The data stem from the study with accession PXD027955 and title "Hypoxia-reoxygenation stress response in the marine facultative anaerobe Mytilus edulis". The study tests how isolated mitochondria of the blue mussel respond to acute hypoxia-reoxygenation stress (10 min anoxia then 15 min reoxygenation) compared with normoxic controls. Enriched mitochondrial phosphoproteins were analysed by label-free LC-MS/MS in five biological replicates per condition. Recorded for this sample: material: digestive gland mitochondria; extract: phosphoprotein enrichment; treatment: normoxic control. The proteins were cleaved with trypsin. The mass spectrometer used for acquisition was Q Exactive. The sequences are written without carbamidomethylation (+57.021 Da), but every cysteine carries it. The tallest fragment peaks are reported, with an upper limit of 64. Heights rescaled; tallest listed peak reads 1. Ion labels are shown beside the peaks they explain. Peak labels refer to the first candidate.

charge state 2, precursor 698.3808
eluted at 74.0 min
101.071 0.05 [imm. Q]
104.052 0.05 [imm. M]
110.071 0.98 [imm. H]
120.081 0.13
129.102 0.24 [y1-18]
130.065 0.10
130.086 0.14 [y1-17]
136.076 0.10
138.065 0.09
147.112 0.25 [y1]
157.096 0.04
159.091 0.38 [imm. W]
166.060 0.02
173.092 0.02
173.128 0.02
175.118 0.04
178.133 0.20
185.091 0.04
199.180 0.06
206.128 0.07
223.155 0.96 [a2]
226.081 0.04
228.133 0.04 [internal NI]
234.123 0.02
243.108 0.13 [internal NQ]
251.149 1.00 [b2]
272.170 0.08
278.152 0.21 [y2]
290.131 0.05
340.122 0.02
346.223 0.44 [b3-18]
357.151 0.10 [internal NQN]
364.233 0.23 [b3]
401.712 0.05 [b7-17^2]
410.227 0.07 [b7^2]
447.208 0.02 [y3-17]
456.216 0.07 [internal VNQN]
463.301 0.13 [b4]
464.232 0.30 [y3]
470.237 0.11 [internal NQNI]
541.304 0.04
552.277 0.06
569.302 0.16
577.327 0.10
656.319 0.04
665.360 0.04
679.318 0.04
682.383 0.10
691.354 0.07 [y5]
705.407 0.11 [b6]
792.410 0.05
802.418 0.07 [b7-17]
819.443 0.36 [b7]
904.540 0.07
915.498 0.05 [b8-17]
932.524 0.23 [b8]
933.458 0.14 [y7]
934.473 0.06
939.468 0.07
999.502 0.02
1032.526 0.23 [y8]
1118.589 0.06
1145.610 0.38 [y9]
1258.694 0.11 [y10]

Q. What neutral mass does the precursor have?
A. Mass (neutral) 1394.747 Da, computed as (m/z − 1.00728) × 2.

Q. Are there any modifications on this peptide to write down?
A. No, none to report.

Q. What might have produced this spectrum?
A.
- HLIVNQNIWMK (0.99)